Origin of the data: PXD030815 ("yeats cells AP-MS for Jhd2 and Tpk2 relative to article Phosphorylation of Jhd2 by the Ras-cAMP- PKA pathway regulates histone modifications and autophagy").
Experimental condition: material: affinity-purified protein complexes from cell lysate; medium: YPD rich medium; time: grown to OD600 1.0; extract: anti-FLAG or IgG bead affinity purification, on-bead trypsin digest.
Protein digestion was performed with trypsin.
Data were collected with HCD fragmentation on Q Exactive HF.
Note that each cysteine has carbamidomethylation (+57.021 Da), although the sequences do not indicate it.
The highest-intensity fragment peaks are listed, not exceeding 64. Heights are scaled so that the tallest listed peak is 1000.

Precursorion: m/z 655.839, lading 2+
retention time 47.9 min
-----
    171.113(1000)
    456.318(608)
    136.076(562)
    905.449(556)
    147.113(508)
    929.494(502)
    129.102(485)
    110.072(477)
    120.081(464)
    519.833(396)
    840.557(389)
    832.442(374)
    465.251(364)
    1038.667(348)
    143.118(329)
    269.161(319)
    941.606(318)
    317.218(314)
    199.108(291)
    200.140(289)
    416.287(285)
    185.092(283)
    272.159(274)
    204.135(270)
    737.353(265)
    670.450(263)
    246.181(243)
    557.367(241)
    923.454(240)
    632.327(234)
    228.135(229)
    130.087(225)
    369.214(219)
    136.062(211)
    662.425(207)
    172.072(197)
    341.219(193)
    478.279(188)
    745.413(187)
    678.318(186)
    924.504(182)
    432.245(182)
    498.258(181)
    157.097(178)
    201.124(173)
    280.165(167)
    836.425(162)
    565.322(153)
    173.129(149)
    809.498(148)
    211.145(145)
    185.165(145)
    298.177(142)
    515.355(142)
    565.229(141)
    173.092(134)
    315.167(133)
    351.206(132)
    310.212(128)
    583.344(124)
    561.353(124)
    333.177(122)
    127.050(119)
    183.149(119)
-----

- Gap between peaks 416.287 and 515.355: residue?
  For a gap of 99.068, the match is valine (V), with residue mass 99.068.

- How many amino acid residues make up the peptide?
  Number of residues: 12.

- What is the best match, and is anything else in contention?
  GNTNDFFVVGLK
Certainty: near certain
Other candidates: none close

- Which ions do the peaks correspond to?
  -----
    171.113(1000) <none>
    456.318(608) <none>
    136.076(562) <none>
    905.449(556) <none>
    147.113(508) <y1>
    929.494(502) <none>
    129.102(485) <y1-H2O>
    110.072(477) <none>
    120.081(464) <Imm-F>
    519.833(396) <none>
    840.557(389) <none>
    832.442(374) <none>
    465.251(364) <none>
    1038.667(348) <none>
    143.118(329) <none>
    269.161(319) <none>
    941.606(318) <none>
    317.218(314) <y3>
    199.108(291) <none>
    200.140(289) <none>
    416.287(285) <y4>
    185.092(283) <none>
    272.159(274) <none>
    204.135(270) <none>
    737.353(265) <none>
    670.450(263) <none>
    246.181(243) <none>
    557.367(241) <none>
    923.454(240) <none>
    632.327(234) <none>
    228.135(229) <none>
    130.087(225) <y1-NH3>
    369.214(219) <none>
    136.062(211) <none>
    662.425(207) <y6>
    172.072(197) <b2>
    341.219(193) <none>
    478.279(188) <none>
    745.413(187) <none>
    678.318(186) <none>
    924.504(182) <none>
    432.245(182) <none>
    498.258(181) <none>
    157.097(178) <none>
    201.124(173) <none>
    280.165(167) <none>
    836.425(162) <none>
    565.322(153) <none>
    173.129(149) <none>
    809.498(148) <y7>
    211.145(145) <none>
    185.165(145) <none>
    298.177(142) <none>
    515.355(142) <y5>
    565.229(141) <none>
    173.092(134) <none>
    315.167(133) <none>
    351.206(132) <none>
    310.212(128) <none>
    583.344(124) <none>
    561.353(124) <none>
    333.177(122) <none>
    127.050(119) <none>
    183.149(119) <none>
-----

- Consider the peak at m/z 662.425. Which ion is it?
  The ion y6 accounts for m/z 662.425: the last 6 residues (FVVGLK), charge 1+.

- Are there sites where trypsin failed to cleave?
  No missed sites.

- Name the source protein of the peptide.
  U3 small nucleolar RNA-associated protein 25 (UTP25, P40498), residues 378 to 389.

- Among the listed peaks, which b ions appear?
  b2.